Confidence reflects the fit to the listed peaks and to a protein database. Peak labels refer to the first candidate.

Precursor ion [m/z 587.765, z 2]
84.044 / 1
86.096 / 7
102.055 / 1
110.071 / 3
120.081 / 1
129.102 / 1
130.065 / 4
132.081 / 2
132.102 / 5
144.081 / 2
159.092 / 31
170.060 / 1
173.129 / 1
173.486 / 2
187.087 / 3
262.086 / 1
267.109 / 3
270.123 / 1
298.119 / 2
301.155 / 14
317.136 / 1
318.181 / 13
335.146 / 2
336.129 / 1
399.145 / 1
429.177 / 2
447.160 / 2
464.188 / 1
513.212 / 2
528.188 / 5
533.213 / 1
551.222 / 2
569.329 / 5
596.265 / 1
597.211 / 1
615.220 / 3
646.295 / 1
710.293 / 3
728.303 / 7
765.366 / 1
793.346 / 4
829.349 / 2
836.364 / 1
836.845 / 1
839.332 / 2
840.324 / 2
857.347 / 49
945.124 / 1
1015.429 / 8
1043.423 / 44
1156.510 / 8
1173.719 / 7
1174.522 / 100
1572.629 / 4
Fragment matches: 132.102 -> y1 | 318.181 -> y2 | 262.086 -> b2 | 399.145 -> b3 | 528.188 -> b4 | 615.220 -> b5 | 728.303 -> b6 | 857.347 -> b7 | 429.177 -> b7++ | 1043.423 -> b8 | 335.146 -> b3-CH4SO | 464.188 -> b4-CH4SO | 551.222 -> b5-CH4SO | 597.211 -> b5-H2O | 710.293 -> b6-H2O | 793.346 -> b7-CH4SO | 839.332 -> b7-H2O | 840.324 -> b7-NH3 | 513.212 -> b8-H2O++ | 829.349 -> a7 | 1015.429 -> a8 | 1174.522 -> parent | 267.109 -> internal-HE | 84.044 -> imm(E-H2O) | 86.096 -> imm(L/I) | 102.055 -> imm(E) | 110.071 -> imm(H) | 159.092 -> imm(W)
What it could be:
* NM[Oxidation]HESLEWL | confident, 99%
Modified residues: oxidation on M2
Molecular formula: C51H75N13O17S
Calculated monoisotopic mass: 1173.5125 Da
Intensity explained: 81%
Cleavages seen: 7 of 8
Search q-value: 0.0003
Protein match: Exocyst complex component 4 (EXOC4, Q96A65)
Position in protein: 712-720
Protein's organism: Homo sapiens

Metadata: The material is from Homo sapiens. Conditions of this sample: run type: fraction series; strain: SK-N-MC expressing HLA-A*02:01; material: cells; health: Ewing sarcoma; treatment: untreated; extract: HLA class I peptides (bb7.2 immunoprecipitation); fraction: 10. Note that the peptides were measured with no protease digestion. What were the spectra measured on? Orbitrap Fusion.